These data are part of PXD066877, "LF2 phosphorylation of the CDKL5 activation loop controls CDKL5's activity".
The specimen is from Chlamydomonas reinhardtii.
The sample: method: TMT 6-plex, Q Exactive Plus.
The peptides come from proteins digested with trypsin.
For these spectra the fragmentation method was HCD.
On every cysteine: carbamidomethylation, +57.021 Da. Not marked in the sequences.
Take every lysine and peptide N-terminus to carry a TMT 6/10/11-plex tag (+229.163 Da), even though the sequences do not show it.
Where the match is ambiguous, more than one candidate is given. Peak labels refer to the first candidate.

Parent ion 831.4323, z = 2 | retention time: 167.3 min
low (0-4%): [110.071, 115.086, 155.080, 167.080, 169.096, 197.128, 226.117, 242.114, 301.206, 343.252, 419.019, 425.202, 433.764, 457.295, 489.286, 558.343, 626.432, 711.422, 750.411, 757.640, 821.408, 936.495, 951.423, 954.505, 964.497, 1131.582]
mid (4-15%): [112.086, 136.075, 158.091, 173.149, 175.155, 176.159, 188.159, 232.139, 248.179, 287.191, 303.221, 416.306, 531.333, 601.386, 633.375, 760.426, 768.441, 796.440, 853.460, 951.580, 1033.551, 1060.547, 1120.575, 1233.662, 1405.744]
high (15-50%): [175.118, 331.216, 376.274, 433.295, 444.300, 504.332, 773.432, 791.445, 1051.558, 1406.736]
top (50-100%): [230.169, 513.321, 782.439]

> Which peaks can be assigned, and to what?
136.075 = Imm-Y | 230.169 = cleaved tag | 303.221 = a1 | 331.216 = b1 | 376.274 = y1 | 416.306 = a2 | 433.295 = y2 | 444.300 = b2 | 504.332 = y3 | 513.321 = b3-H3PO4 | 633.375 = y4 | 711.422 = b5-H3PO4 | 768.441 = b6-H3PO4 | 782.439 = precursor-H3PO4++ | 796.440 = y5 | 853.460 = y6 | 936.495 = y7-H2O | 954.505 = y7 | 1033.551 = y8-H2O | 1051.558 = y8 | 1060.547 = b8-H3PO4 | 1120.575 = y9-H3PO4 | 1131.582 = b9-H3PO4 | 1233.662 = y10-H3PO4

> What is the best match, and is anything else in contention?
* TLS(ph)PTGYEAGK	99%